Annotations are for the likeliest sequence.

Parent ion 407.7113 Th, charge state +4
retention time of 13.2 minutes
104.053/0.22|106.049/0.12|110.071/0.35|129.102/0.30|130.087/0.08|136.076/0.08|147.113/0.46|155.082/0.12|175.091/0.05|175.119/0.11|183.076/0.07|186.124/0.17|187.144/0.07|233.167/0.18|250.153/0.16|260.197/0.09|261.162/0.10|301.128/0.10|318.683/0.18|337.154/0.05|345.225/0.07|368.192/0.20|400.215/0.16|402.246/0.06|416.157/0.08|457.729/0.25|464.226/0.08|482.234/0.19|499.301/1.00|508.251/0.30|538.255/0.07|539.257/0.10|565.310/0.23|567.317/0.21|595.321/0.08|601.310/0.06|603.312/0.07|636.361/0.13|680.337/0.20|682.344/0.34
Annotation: 110.071 (imm(H)) | 136.076 (imm(Y)) | 175.119 (y1) | 183.076 (b2-H2O) | 186.124 (int(GK)) | 250.153 (y4²⁺) | 301.128 (int(YH)) | 318.683 (y5²⁺) | 368.192 (b4-H2O) | 400.215 (y6²⁺) | 402.246 (y3) | 416.157 (int(DYH)) | 457.729 (y7²⁺) | 482.234 (b5-H2O) | 499.301 (y4) | 508.251 (y8²⁺) | 595.321 (b6-H2O) | 636.361 (y5)
Top candidate: EAGKNLTDYHPQVR [confident, 99%]
Error: +2.9 ppm
Bonds covered: 7 of 13
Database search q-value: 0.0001
Measured neutral mass: 1626.816 Da
Stretches of unproven order: E1-L6, Q12-V13

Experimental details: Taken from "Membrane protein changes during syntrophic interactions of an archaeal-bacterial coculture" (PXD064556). The study covers Nitratidesulfovibrio vulgaris str. Hildenborough and Methanococcus maripaludis S2. Sample details: treatment: monoculture; material: whole cells; medium: CCMA medium, anaerobic, 37 °C; time: stationary phase. Proteins were proteolysed with trypsin. For these measurements the instrument was Orbitrap Exploris 480 and fragmentation was done by HCD.